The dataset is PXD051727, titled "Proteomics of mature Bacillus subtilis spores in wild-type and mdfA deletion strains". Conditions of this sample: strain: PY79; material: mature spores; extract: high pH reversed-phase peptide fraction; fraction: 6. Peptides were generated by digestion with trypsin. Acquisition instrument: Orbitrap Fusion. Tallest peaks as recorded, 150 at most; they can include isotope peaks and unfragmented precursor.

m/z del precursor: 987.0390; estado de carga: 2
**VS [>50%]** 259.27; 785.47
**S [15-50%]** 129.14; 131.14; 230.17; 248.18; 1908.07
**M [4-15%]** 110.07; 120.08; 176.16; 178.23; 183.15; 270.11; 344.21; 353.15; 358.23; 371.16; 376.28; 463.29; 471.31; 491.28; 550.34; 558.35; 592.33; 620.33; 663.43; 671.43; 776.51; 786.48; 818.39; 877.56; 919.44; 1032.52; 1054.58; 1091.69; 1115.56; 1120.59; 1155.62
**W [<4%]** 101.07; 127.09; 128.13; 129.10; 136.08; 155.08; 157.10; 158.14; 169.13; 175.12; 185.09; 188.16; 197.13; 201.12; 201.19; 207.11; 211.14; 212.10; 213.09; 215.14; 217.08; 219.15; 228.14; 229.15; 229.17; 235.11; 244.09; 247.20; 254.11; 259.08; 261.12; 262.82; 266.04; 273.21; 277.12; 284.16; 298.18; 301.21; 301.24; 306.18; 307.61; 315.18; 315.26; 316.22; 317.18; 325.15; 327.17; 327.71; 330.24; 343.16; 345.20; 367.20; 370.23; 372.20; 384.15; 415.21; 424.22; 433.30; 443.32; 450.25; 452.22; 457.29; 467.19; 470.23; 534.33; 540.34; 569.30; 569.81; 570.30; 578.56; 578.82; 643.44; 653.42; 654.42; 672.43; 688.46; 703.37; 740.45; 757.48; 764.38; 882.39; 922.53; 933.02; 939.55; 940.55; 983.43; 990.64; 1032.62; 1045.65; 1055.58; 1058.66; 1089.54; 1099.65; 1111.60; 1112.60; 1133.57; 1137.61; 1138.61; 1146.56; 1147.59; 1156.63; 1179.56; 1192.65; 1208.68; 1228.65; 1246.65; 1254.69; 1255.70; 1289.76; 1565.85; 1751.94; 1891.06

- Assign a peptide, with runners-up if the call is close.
  [TMT6plex]-NFEM[Oxidation]DTLTLLSSK[TMT6plex]
Estimated confidence: high

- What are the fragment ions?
  376.28: y1; 550.34: y3; 663.43: y4; 776.51: y5; 877.56: y6; 990.64: y7; 1091.69: y8; 344.21: b1; 491.28: b2; 620.33: b3; 882.39: b5; 983.43: b6; 1289.76: y10-64; 703.37: b4-64; 818.39: b5-64; 919.44: b6-64; 1032.52: b7-64; 1133.57: b8-64; 1179.56: b8-18; 1246.65: b9-64; 316.22: a1; 463.29: a2; 592.33: a3; 120.08: immonium F; 230.17: cleaved tag; 128.13: tag reporter; 129.14: tag reporter; 131.14: tag reporter

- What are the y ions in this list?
  y1, y3, y4, y5, y6, y7 and y8.

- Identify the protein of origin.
  Aspartate-semialdehyde dehydrogenase (asd, Q04797), residues 28 to 40.